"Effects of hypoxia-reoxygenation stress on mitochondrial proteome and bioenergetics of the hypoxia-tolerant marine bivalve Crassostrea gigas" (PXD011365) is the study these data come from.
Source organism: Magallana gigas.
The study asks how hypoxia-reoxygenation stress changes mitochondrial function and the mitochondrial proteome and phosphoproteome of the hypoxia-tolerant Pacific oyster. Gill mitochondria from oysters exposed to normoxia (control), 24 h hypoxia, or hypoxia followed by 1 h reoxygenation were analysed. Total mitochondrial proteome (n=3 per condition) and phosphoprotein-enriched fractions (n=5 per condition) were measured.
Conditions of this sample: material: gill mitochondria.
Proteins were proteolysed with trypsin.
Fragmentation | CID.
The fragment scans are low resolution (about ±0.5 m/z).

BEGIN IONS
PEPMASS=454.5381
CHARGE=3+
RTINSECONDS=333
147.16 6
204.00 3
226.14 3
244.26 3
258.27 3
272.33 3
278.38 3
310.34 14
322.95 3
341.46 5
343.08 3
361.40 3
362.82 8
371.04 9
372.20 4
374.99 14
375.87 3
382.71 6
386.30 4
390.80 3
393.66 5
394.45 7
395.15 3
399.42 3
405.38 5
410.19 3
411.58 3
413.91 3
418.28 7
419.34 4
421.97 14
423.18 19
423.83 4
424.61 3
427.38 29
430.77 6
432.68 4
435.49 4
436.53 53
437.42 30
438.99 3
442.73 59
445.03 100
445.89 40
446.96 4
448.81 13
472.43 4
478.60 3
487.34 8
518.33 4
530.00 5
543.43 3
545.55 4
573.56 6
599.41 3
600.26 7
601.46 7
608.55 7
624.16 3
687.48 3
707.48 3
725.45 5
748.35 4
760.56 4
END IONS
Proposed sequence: ESGDKPETM[+15.9949]SHK
Match confidence: 0.95
Calculated mass: 1360.5929 Da
Error: -0.3 ppm
Share of listed intensity explained: 15%
Bond coverage: 4 of 11
Measured neutral mass: 1360.592 Da
What each peak is: 147.16 (y1) | 310.34 (y5^2+) | 371.04 (y3 or b4-H2O) | 374.99 (y6^2+) | 423.18 (y7^2+ or b8^2+) | 448.81 (precursor-H2O^3+) | 487.34 (y8^2+ or b9-H2O^2+) | 518.33 (y4) | 748.35 (y6)